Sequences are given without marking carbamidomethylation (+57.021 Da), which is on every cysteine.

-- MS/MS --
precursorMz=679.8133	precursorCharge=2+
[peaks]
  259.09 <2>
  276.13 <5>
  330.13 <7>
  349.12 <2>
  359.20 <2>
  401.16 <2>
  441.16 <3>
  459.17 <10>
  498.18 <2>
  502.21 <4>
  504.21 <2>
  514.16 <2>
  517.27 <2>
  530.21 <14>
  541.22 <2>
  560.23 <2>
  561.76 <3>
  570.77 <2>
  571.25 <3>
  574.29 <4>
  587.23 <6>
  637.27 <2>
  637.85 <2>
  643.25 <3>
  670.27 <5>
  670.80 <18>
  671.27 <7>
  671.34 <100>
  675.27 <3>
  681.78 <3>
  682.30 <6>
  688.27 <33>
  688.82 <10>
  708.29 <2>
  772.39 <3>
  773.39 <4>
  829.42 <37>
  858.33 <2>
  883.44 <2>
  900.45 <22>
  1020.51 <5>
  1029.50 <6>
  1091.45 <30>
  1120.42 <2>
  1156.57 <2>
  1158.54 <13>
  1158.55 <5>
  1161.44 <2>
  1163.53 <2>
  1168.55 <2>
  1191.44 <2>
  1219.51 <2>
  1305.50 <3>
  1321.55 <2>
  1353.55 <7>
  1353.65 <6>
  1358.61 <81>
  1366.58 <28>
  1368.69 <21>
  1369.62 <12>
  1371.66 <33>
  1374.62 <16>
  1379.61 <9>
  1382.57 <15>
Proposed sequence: AEEEAGTPGGGVER, probability 99%
Theoretical neutral mass: 1357.6110 Da
Matched intensity: 57%
Cleavages seen: 8 of 13
Organism: Mus musculus
Residues whose order the peaks leave open: A1-E2, G10-R14
Interpreted peaks: 517.27 -> y5; 574.29 -> y6; 671.34 -> y7; 772.39 -> y8; 829.42 -> y9; 900.45 -> y10; 1029.50 -> y11; 1158.54 -> y12; 330.13 -> b3; 459.17 -> b4; 530.21 -> b5; 587.23 -> b6; 688.27 -> b7; 570.77 -> y12-H2O++; 571.25 -> y12-NH3++; 441.16 -> b4-H2O; 670.27 -> b7-H2O; 502.21 -> a5; 670.80 -> prec-H2O++; 1358.61 -> prec; 259.09 -> EE internal

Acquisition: Taxon: Mus musculus. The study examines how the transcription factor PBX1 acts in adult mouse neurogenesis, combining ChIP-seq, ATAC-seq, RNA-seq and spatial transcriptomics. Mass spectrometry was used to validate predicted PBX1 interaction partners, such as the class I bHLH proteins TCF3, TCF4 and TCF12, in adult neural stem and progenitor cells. enzyme=trypsin. The mass spectrometer used for acquisition was timsTOF Pro 2. Note that fragments of known charge are reported as if singly charged.